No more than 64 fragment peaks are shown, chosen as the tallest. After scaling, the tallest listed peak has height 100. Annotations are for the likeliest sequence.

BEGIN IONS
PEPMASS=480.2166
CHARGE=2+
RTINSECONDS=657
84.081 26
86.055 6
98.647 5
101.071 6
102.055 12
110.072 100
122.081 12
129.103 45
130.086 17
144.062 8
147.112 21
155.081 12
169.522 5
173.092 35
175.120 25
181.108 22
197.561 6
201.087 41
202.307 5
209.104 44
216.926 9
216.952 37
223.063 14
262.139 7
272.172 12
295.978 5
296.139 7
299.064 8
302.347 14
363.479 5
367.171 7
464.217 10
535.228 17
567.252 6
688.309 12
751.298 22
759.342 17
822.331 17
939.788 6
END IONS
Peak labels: 84.081 -> immonium K-17; 102.055 -> immonium E; 110.072 -> immonium H; 129.103 -> y(1)-18; 130.086 -> y(1)-17; 147.112 -> y(1); 173.092 -> a(2); 201.087 -> b(2); 262.139 -> y(2); 367.171 -> int(ASHA); 464.217 -> y(4); 567.252 -> b(6); 688.309 -> y(6); 759.342 -> y(7)
Plausible peptides:
#1 AEASHAMDK: 99%
PTMs: none | Chemical formula: C38H62N12O15S | Calculated mass: 958.4178 Da | From protein: SALP-1/ Assemblin/beta giardin family protein (QR46_1406, A0A132NY22) | Species: Giardia duodenalis | Observed mass: 958.419 Da

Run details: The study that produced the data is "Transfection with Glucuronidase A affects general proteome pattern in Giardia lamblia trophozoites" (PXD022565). Biological source: Giardia duodenalis assemblage B. The sample: strain: WBC6; material: trophozoites; genotype: wild type (untransfected); medium: modified TYI-S-33. Proteolysis: trypsin. Instrument: Q Exactive HF, HCD.